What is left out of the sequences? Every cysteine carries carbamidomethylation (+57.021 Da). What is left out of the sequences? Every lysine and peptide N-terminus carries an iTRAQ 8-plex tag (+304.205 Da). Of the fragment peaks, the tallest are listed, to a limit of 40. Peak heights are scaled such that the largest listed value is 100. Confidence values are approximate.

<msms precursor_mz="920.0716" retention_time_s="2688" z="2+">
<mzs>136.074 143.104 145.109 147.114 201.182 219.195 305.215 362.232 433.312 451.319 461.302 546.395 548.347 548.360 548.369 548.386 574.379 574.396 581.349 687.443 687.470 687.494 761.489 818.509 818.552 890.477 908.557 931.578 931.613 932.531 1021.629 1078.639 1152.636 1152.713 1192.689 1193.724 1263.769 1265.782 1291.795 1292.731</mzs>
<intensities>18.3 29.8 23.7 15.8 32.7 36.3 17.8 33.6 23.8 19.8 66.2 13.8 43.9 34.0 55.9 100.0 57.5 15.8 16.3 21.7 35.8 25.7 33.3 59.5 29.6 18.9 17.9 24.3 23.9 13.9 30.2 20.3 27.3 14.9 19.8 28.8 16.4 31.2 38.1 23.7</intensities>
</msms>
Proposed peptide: GVLLMLFGGVPK
Confidence: 99%
Formula: C73[13C]14H147N19[15N]2O19S | Explained intensity: 48% | Protein's organism: Felis catus | Neutral mass: 1838.129 Da
Fragment matches:
b1 362.23
a2 433.31
y1 451.32
b2 461.30
a3 546.40
y2 548.37
b3 574.38
y4-NH3 687.44
b4 687.47
y5 761.49
b5 818.51
y6 908.56
b6 931.58
y7 1021.63
b9 1192.69
y9 1265.78
b10 1291.80

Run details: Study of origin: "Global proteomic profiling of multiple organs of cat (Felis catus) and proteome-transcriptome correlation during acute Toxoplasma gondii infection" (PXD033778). Taxonomy: Felis catus. Conditions of this sample: time: 7 days post-infection. Digest: trypsin. The peptides were measured on TripleTOF 5600.